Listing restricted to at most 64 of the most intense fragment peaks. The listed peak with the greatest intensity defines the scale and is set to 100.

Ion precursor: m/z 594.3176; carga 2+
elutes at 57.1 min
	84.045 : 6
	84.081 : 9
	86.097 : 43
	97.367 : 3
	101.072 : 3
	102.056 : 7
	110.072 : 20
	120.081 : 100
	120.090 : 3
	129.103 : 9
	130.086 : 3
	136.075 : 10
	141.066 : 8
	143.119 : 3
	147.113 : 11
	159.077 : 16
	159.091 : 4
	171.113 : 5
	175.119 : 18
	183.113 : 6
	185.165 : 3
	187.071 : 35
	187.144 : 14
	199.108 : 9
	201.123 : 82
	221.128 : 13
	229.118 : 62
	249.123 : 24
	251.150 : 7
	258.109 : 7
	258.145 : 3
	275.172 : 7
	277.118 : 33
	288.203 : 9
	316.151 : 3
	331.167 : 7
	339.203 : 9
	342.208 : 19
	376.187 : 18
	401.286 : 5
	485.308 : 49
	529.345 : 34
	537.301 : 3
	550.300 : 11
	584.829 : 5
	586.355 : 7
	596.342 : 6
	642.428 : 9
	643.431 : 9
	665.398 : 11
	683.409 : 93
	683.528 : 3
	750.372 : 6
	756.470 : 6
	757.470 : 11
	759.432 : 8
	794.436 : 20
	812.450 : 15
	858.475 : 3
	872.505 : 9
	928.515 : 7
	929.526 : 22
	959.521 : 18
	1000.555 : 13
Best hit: DLFEPTPLQK
How sure: 0.99
Precursor mass error: -2.3 ppm
Explained intensity: 65%
Source protein: L-threonine dehydratase (ilvA, A1AZB5)
Position in protein: 17-26
Precursor neutral mass: 1186.621 Da
Stretches of unproven order: D1-L2, P7-L8
Annotated peaks: 84.045: imm E-H2O, 84.081: imm K-NH3, 86.097: imm L/I, 101.072: imm Q, 102.056: imm E, 120.081: imm F, 129.103: y1-H2O, 130.086: y1-NH3, 147.113: y1, 171.113: internal PT-CO, 199.108: internal PT, 201.123: a2, 229.118: b2, 249.123: internal FE-CO, 258.145: y2-NH3, 275.172: y2, 277.118: internal FE, 339.203: internal PLQ, 342.208: y6^2, 376.187: b3, 485.308: y4, 537.301: internal PTPLQ, 586.355: y5, 665.398: y6-H2O, 683.409: y6, 794.436: y7-H2O, 812.450: y7, 959.521: y8
Probably mixed in: GEAGDNIGALLR, charge 2, m/z 593.31; its peaks: 175.119: y1, 187.071: b2, 258.109: b3, 288.203: y2, 401.286: y3, 529.345: y5, 642.428: y6, 756.470: y7, 928.515: y9

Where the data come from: organism=Paracoccus denitrificans SD1. Cell pellets lysed in detergent with heat and sonication, reduced (TCEP), alkylated (iodoacetamide), SP3 cleanup and tryptic digest, C18 desalting; nanoLC C18 reversed-phase, Orbitrap, data-independent acquisition. Sample conditions: material: cells. Protein digestion was performed with trypsin. Which instrument and fragmentation? Orbitrap Exploris 480 and HCD.